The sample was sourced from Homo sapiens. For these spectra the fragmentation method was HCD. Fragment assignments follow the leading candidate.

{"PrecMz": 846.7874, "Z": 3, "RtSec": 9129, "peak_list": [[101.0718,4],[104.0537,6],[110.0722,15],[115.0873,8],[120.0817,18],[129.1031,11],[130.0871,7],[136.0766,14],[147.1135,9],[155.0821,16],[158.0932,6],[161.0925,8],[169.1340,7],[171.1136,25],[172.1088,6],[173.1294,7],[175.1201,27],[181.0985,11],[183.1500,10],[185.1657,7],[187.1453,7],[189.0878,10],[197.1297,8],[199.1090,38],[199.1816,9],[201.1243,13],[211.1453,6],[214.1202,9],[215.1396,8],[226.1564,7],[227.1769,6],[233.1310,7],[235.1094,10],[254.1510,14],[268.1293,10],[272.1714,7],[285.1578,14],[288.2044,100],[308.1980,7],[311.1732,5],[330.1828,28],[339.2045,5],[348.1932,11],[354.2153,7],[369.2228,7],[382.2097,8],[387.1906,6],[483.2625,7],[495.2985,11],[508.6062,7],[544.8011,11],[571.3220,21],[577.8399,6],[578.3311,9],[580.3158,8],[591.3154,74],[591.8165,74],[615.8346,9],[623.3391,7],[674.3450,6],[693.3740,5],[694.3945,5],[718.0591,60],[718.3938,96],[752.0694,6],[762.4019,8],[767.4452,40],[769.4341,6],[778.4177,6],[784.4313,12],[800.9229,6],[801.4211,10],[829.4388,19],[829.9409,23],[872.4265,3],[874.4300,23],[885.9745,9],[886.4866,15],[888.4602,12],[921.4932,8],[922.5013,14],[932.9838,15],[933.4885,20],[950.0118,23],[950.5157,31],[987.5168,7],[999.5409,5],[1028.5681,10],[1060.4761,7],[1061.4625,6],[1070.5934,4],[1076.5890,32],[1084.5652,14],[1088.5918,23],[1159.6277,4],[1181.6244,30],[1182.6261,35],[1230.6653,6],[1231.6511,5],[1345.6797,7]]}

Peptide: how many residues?
The peptide is 27 residues long.

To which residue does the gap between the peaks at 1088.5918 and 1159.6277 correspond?
The difference is 71.0359, which corresponds to alanine (A), residue mass 71.0371.

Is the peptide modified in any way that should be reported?
No, there is none to report.

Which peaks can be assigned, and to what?
110.07 imm H; 158.09 y(1)-NH3+; 161.09 a(2)+; 175.12 y(1)+; 189.09 b(2)+; 214.12 internal GVG; 254.15 internal PGV; 268.13 b(3)-H2O+; 285.16 internal GVGA; 288.20 y(2)+; 311.17 internal PGVG; 382.21 internal PGVGA; 387.19 b(4)+; 495.30 internal PGVGAL; 544.80 y(10)++; 571.32 y(5)+; 580.32 y(11)++; 615.83 y(12)++; 767.45 y(7)+; 800.92 y(16)++; 801.42 y(16)++ isotope; 829.44 y(17)++; 829.94 y(17)++ isotope; 885.97 y(18)++; 886.49 y(8)-H2O+; 921.49 y(19)++; 950.01 y(20)++; 950.52 y(20)++ isotope; 999.54 y(21)++; 1070.59 y(10)-H2O+; 1076.59 y(23)++; 1088.59 y(10)+; 1159.63 y(11)+; 1182.63 b(26)++; 1230.67 y(12)+; 1345.68 y(13)+

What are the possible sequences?
TSPTPGVGALGAALDAAPSHPVPADLR
P(correct): 0.99
Alternatives: nothing close